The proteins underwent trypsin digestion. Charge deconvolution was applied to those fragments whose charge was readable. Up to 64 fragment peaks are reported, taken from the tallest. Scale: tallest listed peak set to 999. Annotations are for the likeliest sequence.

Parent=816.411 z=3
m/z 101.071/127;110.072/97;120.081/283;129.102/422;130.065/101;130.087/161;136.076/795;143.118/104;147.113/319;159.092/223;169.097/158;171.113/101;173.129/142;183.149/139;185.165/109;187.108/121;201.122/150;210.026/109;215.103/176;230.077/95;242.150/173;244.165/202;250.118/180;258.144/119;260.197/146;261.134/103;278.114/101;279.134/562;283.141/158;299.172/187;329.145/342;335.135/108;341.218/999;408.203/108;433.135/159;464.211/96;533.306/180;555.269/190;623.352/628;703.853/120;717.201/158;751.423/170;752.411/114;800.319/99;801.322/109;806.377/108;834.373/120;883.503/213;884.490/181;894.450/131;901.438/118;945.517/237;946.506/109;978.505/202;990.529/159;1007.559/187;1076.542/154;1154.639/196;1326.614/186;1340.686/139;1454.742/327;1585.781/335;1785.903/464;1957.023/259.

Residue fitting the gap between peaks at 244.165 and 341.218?
Delta = 97.053; match: proline (P) (residue mass 97.053).

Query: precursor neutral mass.
2446.211 Da, i.e. (m/z − 1.00728) × 3.

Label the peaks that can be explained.
101.071 (Q immonium), 120.081 (F immonium), 129.102 (y1-H2O), 130.087 (y1-NH3), 147.113 (y1), 159.092 (W immonium), 171.113 (y3^2+), 187.108 (a2), 215.103 (b2), 244.165 (y2), 258.144 (internal GIS), 283.141 (internal PGQ), 329.145 (b3), 341.218 (y3), 623.352 (y6), 990.529 (y9-NH3), 1007.559 (y9), 1154.639 (y10), 1454.742 (y12)

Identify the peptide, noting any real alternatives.
VDNIGISFM[+15.9949]NWFQQKPGQPPK
Estimated confidence: 0.95

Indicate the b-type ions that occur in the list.
b2 and b3.

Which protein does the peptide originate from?
MRP5 (Ighv9-4, Q925S1), residues 164 to 184.

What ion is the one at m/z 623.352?
The peak at m/z 623.352 is y6: the last 6 residues (PGQPPK), charge 1+.